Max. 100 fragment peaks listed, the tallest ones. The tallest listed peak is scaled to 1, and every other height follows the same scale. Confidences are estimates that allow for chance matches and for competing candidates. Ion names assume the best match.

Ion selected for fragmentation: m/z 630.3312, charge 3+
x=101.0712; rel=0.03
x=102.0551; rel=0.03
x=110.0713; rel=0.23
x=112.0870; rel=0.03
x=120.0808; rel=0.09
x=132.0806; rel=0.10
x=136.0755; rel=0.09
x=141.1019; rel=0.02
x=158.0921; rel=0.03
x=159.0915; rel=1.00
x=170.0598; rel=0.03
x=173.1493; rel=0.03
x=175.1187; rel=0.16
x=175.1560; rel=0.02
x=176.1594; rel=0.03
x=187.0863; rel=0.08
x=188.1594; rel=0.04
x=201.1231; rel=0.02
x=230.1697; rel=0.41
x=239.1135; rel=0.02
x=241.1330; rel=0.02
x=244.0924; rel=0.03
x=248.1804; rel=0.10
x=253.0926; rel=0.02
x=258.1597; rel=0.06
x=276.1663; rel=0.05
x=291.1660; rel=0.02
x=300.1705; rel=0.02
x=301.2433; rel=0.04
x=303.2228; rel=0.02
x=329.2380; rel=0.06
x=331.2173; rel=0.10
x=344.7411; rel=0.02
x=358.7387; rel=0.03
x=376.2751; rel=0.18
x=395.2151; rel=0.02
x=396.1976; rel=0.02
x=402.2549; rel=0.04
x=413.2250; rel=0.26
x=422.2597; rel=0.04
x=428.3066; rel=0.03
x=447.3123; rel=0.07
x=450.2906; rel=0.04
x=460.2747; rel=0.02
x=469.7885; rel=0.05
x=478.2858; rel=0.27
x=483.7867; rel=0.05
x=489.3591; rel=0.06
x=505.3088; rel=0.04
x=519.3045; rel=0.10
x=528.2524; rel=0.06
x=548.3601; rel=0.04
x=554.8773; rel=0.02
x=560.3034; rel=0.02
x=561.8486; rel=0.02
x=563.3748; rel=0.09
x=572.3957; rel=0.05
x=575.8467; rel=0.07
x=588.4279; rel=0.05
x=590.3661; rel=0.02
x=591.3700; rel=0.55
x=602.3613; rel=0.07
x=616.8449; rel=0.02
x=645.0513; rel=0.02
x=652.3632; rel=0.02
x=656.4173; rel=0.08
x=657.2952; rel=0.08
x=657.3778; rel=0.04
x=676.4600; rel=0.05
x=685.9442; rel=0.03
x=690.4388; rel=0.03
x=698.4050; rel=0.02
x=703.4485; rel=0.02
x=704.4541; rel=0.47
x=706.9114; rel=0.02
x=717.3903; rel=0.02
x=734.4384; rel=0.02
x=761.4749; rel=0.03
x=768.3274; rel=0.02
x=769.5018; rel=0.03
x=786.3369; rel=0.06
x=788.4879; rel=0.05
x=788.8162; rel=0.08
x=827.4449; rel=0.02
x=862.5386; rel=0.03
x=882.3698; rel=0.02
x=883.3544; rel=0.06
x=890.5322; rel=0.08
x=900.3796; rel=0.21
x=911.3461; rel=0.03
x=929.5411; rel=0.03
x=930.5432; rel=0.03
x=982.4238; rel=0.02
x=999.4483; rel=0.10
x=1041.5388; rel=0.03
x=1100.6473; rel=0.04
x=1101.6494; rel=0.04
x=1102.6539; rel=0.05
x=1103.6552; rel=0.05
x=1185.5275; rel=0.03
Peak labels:
- 175.1187: y_1 +R
- 276.1663: y_2 +T
- 413.2250: y_3 +H
- 528.2524: y_4 +D
- 657.2952: y_5 +E
- 786.3369: y_6 +E
- 900.3796: y_7 +N
- 999.4483: y_8 +V
- 1185.5275: y_9 +W
- 331.2173: b_1 +[+229.1629]-T
- 478.2858: b_2 +F
- 591.3700: b_3 +L
- 704.4541: b_4 +I
- 890.5322: b_5 +W
- 158.0921: y_1-NH3
- 395.2151: y_3-H2O
- 396.1976: y_3-NH3
- 768.3274: y_6-H2O
- 882.3698: y_7-H2O
- 883.3544: y_7-NH3
- 982.4238: y_8-NH3
- 460.2747: b_2-H2O
- 303.2228: a_1
- 450.2906: a_2
- 563.3748: a_3
- 676.4600: a_4
- 862.5386: a_5
- 239.1135: HT internal
- 244.0924: NE internal
- 253.0926: DH internal
- 300.1705: IW internal
- 102.0551: E immonium
- 110.0713: H immonium
- 112.0870: R-NH3 immonium
- 120.0808: F immonium
- 159.0915: W immonium
- 230.1697: tag ion
ID: [+229.1629]-TFLIWVNEEDHTR
Probability correct: 0.99
Modified residues: a TMT 6/10/11-plex tag on the N-terminus
Elemental formula: C83[13C]4H130N21[15N]O25
Intensity explained: 64%
Backbone bonds with an ion: 12 of 12
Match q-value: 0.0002
Stretches of unproven order: none

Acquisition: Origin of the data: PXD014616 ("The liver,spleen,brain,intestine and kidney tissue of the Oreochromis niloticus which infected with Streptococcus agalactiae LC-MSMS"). Sample: Oreochromis niloticus niloticus. Sample details: fraction: 10. Proteins were cut into peptides with trypsin. Instrument = Q Exactive; fragmentation = HCD.